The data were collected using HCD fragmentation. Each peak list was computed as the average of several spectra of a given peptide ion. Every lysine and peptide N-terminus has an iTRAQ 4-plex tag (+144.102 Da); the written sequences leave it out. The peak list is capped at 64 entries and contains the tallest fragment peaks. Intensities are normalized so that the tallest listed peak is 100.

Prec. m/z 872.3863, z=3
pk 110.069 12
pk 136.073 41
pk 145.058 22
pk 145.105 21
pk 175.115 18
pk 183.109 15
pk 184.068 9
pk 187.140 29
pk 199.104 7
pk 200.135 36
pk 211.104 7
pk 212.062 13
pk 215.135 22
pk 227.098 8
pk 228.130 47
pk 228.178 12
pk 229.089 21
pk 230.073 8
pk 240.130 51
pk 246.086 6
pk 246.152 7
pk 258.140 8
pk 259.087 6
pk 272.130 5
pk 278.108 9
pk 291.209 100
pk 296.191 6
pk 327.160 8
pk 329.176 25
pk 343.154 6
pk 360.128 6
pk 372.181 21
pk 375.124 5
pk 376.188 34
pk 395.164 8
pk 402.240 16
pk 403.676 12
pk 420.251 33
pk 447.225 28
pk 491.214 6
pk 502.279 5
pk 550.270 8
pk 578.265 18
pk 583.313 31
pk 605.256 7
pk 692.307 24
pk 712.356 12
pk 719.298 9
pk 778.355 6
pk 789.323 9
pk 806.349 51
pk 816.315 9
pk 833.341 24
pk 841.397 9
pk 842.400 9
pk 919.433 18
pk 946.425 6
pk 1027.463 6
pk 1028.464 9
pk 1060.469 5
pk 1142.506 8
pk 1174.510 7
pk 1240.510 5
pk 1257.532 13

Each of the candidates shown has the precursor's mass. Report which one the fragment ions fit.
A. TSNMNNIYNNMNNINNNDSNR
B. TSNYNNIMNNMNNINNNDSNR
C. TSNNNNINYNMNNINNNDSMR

Answer: A, TSNMNNIYNNMNNINNNDSNR. Matched b and y ions by option: 15 for A, 11 for B and 3 for C.

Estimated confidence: 99%
Peak identities: 136.073 Imm-Y, 145.105 intact tag, 175.115 y1, 246.152 b1, 272.130 y2-NH3, 360.128 internal NMN, 376.188 y3, 447.225 b3, 491.214 y4, 550.270 a4, 578.265 b4, 605.256 y5, 692.307 b5, 719.298 y6, 778.355 a6, 789.323 b6-NH3, 806.349 b6, 816.315 y7-NH3, 833.341 y7, 919.433 b7, 946.425 y8, 1060.469 y9, 1174.510 y10